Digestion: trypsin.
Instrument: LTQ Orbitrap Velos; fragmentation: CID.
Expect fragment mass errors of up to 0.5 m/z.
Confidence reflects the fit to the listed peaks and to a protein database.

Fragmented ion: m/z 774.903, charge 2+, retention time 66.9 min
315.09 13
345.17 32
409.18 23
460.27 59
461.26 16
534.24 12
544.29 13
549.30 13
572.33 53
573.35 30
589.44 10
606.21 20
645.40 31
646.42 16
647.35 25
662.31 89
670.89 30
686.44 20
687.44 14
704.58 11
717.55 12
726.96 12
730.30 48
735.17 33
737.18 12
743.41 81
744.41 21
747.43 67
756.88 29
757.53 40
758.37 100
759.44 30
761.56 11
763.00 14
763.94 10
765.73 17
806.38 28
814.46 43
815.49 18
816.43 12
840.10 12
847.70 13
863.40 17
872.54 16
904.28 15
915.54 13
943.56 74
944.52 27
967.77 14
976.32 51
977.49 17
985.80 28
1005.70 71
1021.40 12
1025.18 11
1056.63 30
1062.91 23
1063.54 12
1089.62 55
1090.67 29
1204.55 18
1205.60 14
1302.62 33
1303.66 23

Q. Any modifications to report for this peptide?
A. No modifications to list.

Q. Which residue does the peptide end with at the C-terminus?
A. Lysine, written K.

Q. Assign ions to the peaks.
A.
y3 +PTK	345.17
y4 +D	460.27
y5 +I	573.35
y6 +I	686.44
y7 +G	743.41
y8 +A	814.46
y9 +E	943.56
y10 +L	1056.63
y12 +DM	1302.62
b5	606.21
b7 +EA	806.38
b8 +G	863.40
b10 +II	1089.62
b11 +D	1204.55
y4 13C	461.26
y7 13C	744.41
y8 13C	815.49
y9 13C	944.52
b10 13C	1090.67
b11 13C	1205.60
y12 13C	1303.66

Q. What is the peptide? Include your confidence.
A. FVDMLEAGIIDPTK [0.99]

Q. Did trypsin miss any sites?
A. Zero.

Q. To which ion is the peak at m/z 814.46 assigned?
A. m/z 814.46 is assigned as y8, that is, the last 8 residues (AGIIDPTK), charge 1+.